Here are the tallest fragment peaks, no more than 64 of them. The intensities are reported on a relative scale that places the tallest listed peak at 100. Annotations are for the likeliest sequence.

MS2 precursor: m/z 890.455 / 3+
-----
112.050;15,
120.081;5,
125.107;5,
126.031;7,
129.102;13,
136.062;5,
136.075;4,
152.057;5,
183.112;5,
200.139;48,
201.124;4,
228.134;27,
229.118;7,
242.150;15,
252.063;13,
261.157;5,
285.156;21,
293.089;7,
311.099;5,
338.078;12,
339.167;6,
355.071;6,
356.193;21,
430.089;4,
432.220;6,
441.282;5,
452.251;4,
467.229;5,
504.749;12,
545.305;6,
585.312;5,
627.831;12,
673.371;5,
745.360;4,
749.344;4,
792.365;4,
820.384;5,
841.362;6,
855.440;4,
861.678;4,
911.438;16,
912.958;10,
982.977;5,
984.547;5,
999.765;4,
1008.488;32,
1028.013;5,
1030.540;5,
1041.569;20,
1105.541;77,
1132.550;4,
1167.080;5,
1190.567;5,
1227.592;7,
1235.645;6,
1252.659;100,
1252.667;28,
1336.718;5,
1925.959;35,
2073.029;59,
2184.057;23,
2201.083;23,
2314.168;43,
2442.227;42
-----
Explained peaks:
* 2073.029 = y19
* 200.139 = a2
* 2314.168 = y21
* 2442.227 = y23
* 1925.959 = y18
* 1252.667 = y12
* 228.134 = b2
* 2201.083 = y20
* 2184.057 = y20-NH3
* 285.156 = b3
* 356.193 = b4
* 1041.569 = y10
* 242.150 = int. LQ
* 129.102 = y1-H2O
* 912.958 = y17++
* 545.305 = y5
* 339.167 = b4-NH3
* 1235.645 = y12-NH3
* 432.220 = y4
* 120.081 = Imm-F
* 984.547 = y9
* 1028.013 = y19-H2O++
* 261.157 = y2
* 452.251 = b5-NH3
* 855.440 = y16++
Proposed peptides: {"NLGALQFTN(+0.98)DDKVPNGPTLQIGNNK": "98%"}
Molecular formula: C115H185N33O40
Share of listed intensity explained: 52%
Backbone bonds with an ion: 14 of 24
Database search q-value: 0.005
Neutral mass: 2668.343 Da

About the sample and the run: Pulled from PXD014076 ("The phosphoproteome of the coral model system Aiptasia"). Material from Exaiptasia diaphana was analysed. The protease here was trypsin. Note that fragments of known charge are reported as if singly charged.